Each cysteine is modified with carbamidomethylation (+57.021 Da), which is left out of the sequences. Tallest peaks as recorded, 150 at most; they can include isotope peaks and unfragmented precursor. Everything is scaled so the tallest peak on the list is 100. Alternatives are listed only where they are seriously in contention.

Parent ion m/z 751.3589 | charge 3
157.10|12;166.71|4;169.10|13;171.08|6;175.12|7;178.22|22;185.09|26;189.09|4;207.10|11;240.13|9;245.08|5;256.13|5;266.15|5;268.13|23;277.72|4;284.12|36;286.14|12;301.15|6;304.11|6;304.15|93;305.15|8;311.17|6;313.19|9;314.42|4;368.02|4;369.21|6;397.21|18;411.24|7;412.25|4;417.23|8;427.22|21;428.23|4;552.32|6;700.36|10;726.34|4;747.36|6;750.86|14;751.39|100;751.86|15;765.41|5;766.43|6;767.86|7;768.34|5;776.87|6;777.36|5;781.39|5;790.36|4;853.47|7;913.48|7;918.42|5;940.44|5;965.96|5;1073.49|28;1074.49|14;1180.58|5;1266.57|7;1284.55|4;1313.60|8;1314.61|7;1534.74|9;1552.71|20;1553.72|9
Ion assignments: 207.10 = y2 | 304.15 = y3 | 417.23 = y4 | 700.36 = y7 | 169.10 = b2 | 240.13 = b3 | 552.32 = b6 | 726.34 = b15(2+) | 1552.71 = b16 | 776.87 = b16(2+) | 918.42 = b19(2+) | 189.09 = y2-H2O | 286.14 = y3-H2O | 1313.60 = y13-NH3 | 767.86 = b16-H2O(2+) | 768.34 = b16-NH3(2+) | 965.96 = b20-H2O(2+) | 157.10 = PS-CO internal | 185.09 = PS internal | 256.13 = APS internal | 266.15 = PAP internal | 284.12 = PGE internal | 313.19 = PSK internal | 397.21 = PGEL internal | 427.22 = ELPS internal | 305.15 = y3 13C | 1553.72 = b16 13C
Proposed peptides:
1) APAPSKPGESQESQGTPGELPST (confidence 0.90)
Modifications: none | Molecular formula: C94H150N26O38 | Precursor error: -2.5 ppm | Explained intensity: 51% | Bonds covered: 8 of 22 | Protein: G-protein coupled receptor 157 (GPR157, Q5UAW9) | Species: Homo sapiens | Precursor neutral mass: 2251.055 Da | Order not fixed by the main ion series: A1-P2, P4-K6, P7-G15, P17-E19, S22-T23

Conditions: The analysed material came from Homo sapiens. Recorded for this sample: material: retinal pigment epithelium, organelle-enriched fraction; clinical group: no AMD (Minnesota Grading System stage 1). Proteins were cut into peptides with trypsin. MS used: Orbitrap Fusion Lumos.